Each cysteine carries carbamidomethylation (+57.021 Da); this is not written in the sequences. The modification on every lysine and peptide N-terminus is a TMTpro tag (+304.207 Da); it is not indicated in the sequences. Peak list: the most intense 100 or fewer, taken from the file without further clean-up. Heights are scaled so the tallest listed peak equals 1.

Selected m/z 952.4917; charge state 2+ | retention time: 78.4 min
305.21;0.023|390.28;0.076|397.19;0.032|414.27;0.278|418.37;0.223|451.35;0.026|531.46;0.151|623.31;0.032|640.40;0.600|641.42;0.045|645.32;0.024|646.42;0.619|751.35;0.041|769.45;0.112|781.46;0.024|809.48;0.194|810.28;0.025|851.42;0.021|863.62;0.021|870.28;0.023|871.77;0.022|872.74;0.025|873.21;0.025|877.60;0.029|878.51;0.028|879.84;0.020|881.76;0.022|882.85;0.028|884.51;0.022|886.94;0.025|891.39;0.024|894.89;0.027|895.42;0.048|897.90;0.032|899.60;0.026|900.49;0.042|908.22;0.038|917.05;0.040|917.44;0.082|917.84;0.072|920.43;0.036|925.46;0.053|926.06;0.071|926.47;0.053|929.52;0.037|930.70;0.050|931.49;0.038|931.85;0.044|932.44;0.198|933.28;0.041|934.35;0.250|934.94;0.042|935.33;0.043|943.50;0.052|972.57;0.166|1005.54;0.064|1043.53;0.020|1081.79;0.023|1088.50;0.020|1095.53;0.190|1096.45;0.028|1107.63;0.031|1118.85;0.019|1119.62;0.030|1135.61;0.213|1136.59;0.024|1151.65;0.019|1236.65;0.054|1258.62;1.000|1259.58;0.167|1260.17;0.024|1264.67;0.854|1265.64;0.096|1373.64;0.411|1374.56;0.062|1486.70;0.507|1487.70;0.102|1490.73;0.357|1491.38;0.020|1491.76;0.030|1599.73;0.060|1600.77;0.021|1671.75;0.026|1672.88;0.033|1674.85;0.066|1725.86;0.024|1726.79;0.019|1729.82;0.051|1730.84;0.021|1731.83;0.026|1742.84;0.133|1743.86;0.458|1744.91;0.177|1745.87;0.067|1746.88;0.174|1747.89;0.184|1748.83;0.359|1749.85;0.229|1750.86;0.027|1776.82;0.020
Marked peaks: y4 = 414.27; y6 = 640.40; y7 = 769.45; y8 = 932.44; y9 = 1095.53; y10 = 1258.62; y11 = 1373.64; y12 = 1486.70; b1 = 418.37; b2 = 531.46; b3 = 646.42; b4 = 809.48; b5 = 972.57; b6 = 1135.61; b7 = 1264.67; b9 = 1490.73; b12 = 1729.82; y4-NH3 = 397.19; y6-NH3 = 623.31; y7-H2O = 751.35; a1 = 390.28; a4 = 781.46; a6 = 1107.63; a7 = 1236.65; parent-H2O++ = 943.50; y6 13C = 641.42; b4 13C = 810.28; y8 13C = 933.28; y9 13C = 1096.45; b6 13C = 1136.59; y10 13C = 1259.58; b7 13C = 1265.64; y11 13C = 1374.56; y12 13C = 1487.70; b12 13C = 1730.84
Proposed peptides:
#1 LIDYYYEPEPAAR | 0.99
PTMs: only the fixed ones
Theoretical neutral mass: 1902.9688 Da
Error: +0.0 ppm
Share of listed intensity explained: 64%
Backbone bonds with an ion: 9 of 12
Observed mass: 1902.969 Da
Order not fixed by the main ion series: P8-E9, P10-A12

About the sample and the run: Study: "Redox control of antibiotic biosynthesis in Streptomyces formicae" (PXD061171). The biological source of the sample is Streptomyces formicae. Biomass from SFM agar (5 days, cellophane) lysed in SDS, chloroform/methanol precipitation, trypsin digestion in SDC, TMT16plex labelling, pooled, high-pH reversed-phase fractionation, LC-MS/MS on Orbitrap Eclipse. Experimental condition: material: whole-cell biomass; medium: SFM agar; time: 5 days growth. The peptides come from proteins digested with trypsin. Acquisition: CID on Orbitrap Eclipse. Fragment tolerance: 0.5 m/z.